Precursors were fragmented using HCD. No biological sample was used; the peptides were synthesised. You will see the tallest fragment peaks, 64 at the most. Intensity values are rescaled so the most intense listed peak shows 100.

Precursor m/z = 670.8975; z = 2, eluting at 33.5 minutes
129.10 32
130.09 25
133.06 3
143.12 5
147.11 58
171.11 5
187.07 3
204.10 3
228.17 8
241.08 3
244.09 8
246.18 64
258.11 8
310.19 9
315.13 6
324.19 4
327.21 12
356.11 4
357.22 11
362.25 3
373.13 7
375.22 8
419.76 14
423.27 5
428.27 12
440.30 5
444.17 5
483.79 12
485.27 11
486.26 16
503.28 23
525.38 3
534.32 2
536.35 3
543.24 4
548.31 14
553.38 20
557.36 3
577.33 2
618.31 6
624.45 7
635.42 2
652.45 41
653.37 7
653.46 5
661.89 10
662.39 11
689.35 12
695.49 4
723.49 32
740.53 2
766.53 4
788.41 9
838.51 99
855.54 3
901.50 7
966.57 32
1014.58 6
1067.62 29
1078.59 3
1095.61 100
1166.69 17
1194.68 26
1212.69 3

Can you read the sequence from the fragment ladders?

Converting the precursor at m/z 670.8975 (2+) to neutral mass gives 1339.780 Da.

The y series is read from the C-terminus and starts from water plus a proton (19.018):
y1 147.11: +128.09 = K
y2 246.18: +99.07 = V
y3 375.22: +129.04 = E
y4 503.28: +128.06 = Q
y5 618.31: +115.03 = D
y6 689.35: +71.04 = A
y7 788.41: +99.06 = V
y8 901.50: +113.09 = L/I
y9 1014.58: +113.08 = L/I
What remains between the final y ion and the whole peptide (MH+)? 326.21 = a gap (residues unknown)

The b ions, taken from the N-terminus, build up from a proton (1.007):
b2 171.11: +170.10 = possibly A + V, or G + L/I
b3 327.21: +156.10 = R
b4 440.30: +113.09 = L/I
b5 553.38: +113.08 = L/I
b6 652.45: +99.07 = V
b7 723.49: +71.04 = A
b8 838.51: +115.02 = D
b9 966.57: +128.06 = Q
b10 1095.61: +129.04 = E
b11 1194.68: +99.07 = V
Spacing between the final b ion and MH+ minus water: 128.10 = K

So far the sequence reads {170.10}RLLVADQEVK, with masses in place of the unread parts. Read L as L or I.

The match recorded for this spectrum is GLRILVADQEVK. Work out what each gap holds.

170.10 Da is GL, whose residues add up to 170.106.
Peptide mass: 1339.782 Da (calculated).

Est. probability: 99%
Marked peaks:
ion	m/z
y1-H2O	129.10
y1-NH3	130.09
a2	143.12
y1	147.11
b2	171.11
int. AD	187.07
y2-H2O	228.17
int. DQ	244.09
y2	246.18
int. QE	258.11
b3-NH3	310.19
int. ADQ	315.13
b3	327.21
y3-H2O	357.22
b7++	362.25
int. DQE	373.13
y3	375.22
b8++	419.76
b4-NH3	423.27
b4	440.30
int. ADQE	444.17
b9++	483.79
y4-H2O	485.27
y4-NH3	486.26
y4	503.28
a5	525.38
b5-NH3	536.35
b10++	548.31
b5	553.38
y10-NH3++	577.33
y5	618.31
a6	624.45
b6-NH3	635.42
b6	652.45
parent-H2O++	661.89
parent-NH3++	662.39
y6	689.35
a7	695.49
b7	723.49
y7	788.41
b8	838.51
y8	901.50
b9	966.57
y9	1014.58
a10	1067.62
b10-NH3	1078.59
b10	1095.61
a11	1166.69
b11	1194.68